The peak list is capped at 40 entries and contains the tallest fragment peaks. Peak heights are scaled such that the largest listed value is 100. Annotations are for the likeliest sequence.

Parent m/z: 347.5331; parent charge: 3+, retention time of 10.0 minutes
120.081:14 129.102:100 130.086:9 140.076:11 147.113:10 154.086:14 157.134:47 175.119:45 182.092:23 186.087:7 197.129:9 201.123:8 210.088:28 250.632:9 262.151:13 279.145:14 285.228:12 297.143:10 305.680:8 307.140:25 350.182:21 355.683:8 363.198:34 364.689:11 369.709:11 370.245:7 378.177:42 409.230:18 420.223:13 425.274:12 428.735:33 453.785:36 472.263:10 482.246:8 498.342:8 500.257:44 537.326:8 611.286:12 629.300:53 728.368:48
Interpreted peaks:
y1 +R 175.12
y2 +S 262.15
y3 +T 363.20
y4 +H 500.26
y4^2 250.63
y5 +E 629.30
y6 +V 728.37
y6^2 364.69
y7^2 +K 428.74
y4-18 482.25
y5-18 611.29
y6-18^2 355.68
y7-17^2 420.22
a2 157.13
a3 285.23
What it could be:
#1 ALKVEHTSR (99%)
Mods: none | Calculated monoisotopic mass: 1039.5774 Da | Precursor error: +0.0 ppm | Intensity explained: 45% | Source protein: Transcriptional repressor p66-alpha (GATAD2A, Q86YP4) | Precursor neutral mass: 1039.577 Da | Residues the ladder does not order: A1-L2

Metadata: Material from Homo sapiens was analysed. Conditions of this sample: clinical group: histologically normal; time: fetal; material: ovary; extract: basic reversed-phase peptide fractionation; method: basic reversed-phase fractionation, LTQ Orbitrap Elite; fraction: 20. Digestion was done with trypsin. How were the ions fragmented? By HCD.